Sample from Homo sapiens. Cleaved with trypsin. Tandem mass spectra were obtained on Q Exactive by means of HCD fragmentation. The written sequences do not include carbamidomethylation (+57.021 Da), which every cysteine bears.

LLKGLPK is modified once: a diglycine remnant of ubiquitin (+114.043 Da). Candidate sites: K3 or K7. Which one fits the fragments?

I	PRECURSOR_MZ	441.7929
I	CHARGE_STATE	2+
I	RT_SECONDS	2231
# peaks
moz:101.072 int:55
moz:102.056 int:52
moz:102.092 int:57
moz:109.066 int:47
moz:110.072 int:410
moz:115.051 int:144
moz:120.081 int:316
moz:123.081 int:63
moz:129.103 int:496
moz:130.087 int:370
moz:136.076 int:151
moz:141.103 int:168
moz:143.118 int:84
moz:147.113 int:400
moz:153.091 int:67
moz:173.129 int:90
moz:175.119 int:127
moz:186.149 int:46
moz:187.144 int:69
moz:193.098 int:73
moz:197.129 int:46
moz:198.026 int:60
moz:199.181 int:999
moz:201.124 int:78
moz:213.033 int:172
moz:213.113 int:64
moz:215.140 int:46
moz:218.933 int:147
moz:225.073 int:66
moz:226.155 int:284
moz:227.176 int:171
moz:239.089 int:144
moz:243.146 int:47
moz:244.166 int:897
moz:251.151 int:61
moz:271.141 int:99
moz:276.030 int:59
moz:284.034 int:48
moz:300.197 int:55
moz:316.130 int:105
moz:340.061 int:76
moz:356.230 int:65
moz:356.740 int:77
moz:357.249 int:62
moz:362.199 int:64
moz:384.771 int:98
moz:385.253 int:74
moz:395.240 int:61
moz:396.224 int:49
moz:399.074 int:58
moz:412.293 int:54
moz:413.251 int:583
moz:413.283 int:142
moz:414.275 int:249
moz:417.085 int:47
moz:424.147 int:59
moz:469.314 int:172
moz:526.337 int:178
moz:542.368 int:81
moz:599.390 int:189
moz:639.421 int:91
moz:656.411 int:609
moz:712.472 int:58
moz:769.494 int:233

Checked against y1 at 147.113, y2 at 244.166 and y4 at 414.275: K3 fits, no fit for K7. The modification is placed on K3, which gives LLK(gg)GLPK.

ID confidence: 99%
Labelled peaks: 129.10: y1-H2O, 130.09: y1-NH3, 147.11: y1, 199.18: a2, 226.16: y2-H2O, 227.18: b2, 244.17: y2, 356.23: int LK(gg), 357.25: y3, 385.25: y6^2, 413.25: int LK(gg)G, 414.28: y4, 469.31: b3, 526.34: b4, 639.42: b5, 656.41: y5, 769.49: y6